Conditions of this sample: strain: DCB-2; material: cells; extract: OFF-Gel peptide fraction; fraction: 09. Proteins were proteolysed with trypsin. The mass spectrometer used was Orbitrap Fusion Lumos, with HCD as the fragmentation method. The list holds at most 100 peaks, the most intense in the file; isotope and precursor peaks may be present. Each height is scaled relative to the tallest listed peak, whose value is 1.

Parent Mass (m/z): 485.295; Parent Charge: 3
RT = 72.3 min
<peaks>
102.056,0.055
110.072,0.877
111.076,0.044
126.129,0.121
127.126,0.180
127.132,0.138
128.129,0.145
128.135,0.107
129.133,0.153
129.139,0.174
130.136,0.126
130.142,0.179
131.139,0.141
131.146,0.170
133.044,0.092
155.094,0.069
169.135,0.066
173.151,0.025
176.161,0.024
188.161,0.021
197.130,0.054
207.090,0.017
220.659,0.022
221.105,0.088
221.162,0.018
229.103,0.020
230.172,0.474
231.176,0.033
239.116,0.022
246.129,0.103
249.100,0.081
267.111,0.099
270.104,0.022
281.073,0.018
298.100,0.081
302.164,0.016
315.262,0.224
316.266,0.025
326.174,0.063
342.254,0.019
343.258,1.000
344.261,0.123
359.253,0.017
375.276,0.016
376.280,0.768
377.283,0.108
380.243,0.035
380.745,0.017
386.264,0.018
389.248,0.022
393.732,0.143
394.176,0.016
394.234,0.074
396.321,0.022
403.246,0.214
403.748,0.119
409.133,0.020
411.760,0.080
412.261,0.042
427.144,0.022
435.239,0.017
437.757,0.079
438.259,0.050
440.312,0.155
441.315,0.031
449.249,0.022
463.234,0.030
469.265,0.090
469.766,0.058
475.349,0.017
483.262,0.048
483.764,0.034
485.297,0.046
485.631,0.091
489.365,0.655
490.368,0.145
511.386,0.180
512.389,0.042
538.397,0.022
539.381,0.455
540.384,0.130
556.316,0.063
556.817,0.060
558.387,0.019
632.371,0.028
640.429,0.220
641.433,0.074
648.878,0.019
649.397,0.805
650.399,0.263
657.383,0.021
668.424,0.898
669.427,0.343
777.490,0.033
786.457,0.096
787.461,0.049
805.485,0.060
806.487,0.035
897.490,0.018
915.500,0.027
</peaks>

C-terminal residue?
K = lysine.

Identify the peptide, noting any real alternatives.
(tmt)-LPVEHC(cam)IK(tmt)
Match confidence: 0.99

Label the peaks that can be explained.
E immonium	102.056
H immonium	110.072
H immonium isotope	111.076
reporter ion	126.129
reporter ion	127.126
reporter ion	127.132
reporter ion	128.129
reporter ion	128.135
reporter ion	129.133
reporter ion	129.139
reporter ion	130.136
reporter ion	130.142
reporter ion	131.139
reporter ion	131.146
C(cam) immonium	133.044
PV-CO internal	169.135
PV internal	197.130
whole tag	230.172
whole tag isotope	231.176
EH-CO internal	239.116
EH-H2O internal	249.100
EH internal	267.111
HC(cam)-CO internal	270.104
HC(cam) internal	298.100
a1	315.262
a1 isotope	316.266
PVE internal	326.174
b1	343.258
b1 isotope	344.261
y1-NH3	359.253
y1	376.280
y1 isotope	377.283
y4++	393.732
y4++ isotope	394.234
b5++	403.246
b5++ isotope	403.748
EHC(cam)-H2O internal	409.133
EHC(cam) internal	427.144
b2	440.312
b2 isotope	441.315
y5-H2O++	449.249
PVEH internal	463.234
b6++	483.262
b6++ isotope	483.764
precursor+++	485.297
y2	489.365
y2 isotope	490.368
a3	511.386
a3 isotope	512.389
b3	539.381
b3 isotope	540.384
y7++	556.316
y7++ isotope	556.817
y3-NH3	632.371
a4	640.429
a4 isotope	641.433
y3	649.397
y3 isotope	650.399
b4	668.424
b4 isotope	669.427
a5	777.490
y4	786.457
y4 isotope	787.461
b5	805.485
b5 isotope	806.487
y5-H2O	897.490
y5	915.500

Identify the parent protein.
Isochorismatase hydrolase (Dhaf_2040, B8FRT9), residues 64 to 71.

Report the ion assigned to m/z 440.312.
The peak at m/z 440.312 belongs to b2, i.e. the first 2 residues (LP), charge 1+.